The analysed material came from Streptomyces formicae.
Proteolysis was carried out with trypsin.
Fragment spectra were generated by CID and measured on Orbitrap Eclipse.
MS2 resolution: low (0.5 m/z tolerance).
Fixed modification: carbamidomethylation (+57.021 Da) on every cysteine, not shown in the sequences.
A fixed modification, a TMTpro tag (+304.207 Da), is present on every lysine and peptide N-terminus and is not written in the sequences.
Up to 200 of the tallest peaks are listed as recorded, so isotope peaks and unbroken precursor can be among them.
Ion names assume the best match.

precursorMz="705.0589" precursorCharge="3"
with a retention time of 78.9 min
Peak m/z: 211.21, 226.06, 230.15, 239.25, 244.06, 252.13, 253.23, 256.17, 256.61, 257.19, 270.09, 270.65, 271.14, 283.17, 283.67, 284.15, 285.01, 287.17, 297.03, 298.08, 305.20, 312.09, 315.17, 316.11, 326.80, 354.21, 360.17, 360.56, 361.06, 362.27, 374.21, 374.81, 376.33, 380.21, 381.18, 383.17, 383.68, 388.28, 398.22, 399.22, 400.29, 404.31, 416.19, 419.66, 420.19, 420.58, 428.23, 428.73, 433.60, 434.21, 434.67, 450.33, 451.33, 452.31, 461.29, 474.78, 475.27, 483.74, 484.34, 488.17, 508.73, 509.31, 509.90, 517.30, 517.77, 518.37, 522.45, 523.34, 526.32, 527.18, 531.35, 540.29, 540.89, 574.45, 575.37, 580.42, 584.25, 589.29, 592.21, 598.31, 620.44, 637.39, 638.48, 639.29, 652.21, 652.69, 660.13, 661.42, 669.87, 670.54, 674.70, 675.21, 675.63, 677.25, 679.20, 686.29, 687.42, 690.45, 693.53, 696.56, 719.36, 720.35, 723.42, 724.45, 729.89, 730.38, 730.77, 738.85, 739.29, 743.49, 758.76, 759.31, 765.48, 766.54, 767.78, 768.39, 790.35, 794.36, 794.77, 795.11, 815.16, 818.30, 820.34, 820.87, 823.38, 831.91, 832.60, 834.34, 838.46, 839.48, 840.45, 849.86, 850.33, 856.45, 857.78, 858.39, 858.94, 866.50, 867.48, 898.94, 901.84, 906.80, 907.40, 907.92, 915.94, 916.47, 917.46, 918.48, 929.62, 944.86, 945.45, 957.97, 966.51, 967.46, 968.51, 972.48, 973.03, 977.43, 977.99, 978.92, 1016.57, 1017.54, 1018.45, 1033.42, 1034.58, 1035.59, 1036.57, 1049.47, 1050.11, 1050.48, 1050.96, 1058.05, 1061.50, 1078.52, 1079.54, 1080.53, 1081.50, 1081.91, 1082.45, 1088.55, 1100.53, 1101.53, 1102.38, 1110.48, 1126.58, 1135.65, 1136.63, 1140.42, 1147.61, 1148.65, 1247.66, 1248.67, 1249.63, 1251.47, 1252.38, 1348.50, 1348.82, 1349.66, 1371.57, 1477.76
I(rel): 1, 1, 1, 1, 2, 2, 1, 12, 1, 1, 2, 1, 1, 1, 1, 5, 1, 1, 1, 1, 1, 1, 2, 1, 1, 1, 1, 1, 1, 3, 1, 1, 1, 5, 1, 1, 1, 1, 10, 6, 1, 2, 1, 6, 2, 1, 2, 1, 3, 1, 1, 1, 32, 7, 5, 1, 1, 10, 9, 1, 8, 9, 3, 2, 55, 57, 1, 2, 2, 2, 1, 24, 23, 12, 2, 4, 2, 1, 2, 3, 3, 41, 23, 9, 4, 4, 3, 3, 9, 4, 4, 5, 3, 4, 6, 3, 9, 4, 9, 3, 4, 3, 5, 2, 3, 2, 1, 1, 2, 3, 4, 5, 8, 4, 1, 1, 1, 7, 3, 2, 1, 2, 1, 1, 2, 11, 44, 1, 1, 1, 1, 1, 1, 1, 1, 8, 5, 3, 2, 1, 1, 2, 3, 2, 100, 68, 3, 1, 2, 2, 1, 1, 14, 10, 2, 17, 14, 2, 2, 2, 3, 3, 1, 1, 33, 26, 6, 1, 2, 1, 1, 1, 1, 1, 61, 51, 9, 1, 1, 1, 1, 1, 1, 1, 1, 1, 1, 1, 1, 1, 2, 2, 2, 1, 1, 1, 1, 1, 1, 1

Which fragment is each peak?
451.33 (y1+); 637.39 (y2+); 765.48 (y3+); 866.50 (y4+); 1034.58 (y6+); 517.77 (y6++); 574.45 (y7++); 523.34 (b2+); 723.42 (b4+); 966.51 (b6+); 483.74 (b6++); 1079.54 (b7+); 540.29 (b7++); 831.91 (b12++); 620.44 (y2-NH3+); 1016.57 (y6-H2O+); 729.89 (b11-H2O++); 452.31 (y1+ isotope); 724.45 (b4+ isotope); 766.54 (y3+ isotope); 867.48 (y4+ isotope); 967.46 (b6+ isotope); 1035.59 (y6+ isotope); 1080.53 (b7+ isotope)

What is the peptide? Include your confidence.
* AFEADQIPATQWK 0.99

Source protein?
RNA polymerase sigma factor SigA (sigA, A0A291QGY4), residues 40 to 52.

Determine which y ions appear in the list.
y1, y2, y3, y4, y6 and y7.